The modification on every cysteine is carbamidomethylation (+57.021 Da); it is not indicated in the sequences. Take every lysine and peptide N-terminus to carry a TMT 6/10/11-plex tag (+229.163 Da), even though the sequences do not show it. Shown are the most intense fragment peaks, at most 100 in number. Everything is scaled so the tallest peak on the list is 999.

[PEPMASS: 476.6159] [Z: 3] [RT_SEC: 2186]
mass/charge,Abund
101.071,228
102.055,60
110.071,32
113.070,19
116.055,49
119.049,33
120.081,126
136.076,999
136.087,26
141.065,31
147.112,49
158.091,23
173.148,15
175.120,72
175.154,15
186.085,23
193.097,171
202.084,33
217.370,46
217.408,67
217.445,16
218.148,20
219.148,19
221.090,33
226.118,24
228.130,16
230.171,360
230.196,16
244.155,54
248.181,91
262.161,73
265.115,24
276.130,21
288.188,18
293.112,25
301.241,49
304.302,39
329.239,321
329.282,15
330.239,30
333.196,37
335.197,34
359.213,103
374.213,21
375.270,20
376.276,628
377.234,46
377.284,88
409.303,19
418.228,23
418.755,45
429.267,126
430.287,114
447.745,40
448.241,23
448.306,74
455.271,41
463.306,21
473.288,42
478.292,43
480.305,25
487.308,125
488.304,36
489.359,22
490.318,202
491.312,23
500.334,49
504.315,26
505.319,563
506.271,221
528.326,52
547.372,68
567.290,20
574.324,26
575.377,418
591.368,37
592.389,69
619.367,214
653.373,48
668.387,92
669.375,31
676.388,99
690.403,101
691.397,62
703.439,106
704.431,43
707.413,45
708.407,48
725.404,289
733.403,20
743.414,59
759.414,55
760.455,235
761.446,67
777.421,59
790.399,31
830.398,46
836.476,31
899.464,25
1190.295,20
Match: VFVQGYEK (confidence 0.99)
Chemical formula: C62[13C]8H108N12[15N]2O17
Precursor error: +2.3 ppm
Intensity explained: 56%
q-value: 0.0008
Protein match: Tyrosine--tRNA ligase, cytoplasmic (Yars1, Q4KM49)
Stretches of unproven order: F2-V3
Interpreted peaks: 376.276 y1, 505.319 y2, 668.387 y3, 725.404 y4, 329.239 b1, 575.377 b3, 703.439 b4, 760.455 b5, 487.308 y2-H2O, 244.155 y2-H2O++, 418.228 y5-H2O++, 301.241 a1, 193.097 int(GY-CO), 221.090 int(GY), 293.112 int(YE), 101.071 imm(Q), 102.055 imm(E), 120.081 imm(F), 136.076 imm(Y), 230.171 intact tag

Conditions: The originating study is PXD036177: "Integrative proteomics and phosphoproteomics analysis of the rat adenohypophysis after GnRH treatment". The sample analysed here came from Rattus norvegicus. The sample: material: adenohypophysis; multiplexed conditions: negative control and GnRH (gonadorelin) treated. Peptides were produced with trypsin as the protease. How were the spectra acquired? On Q Exactive HF, using HCD.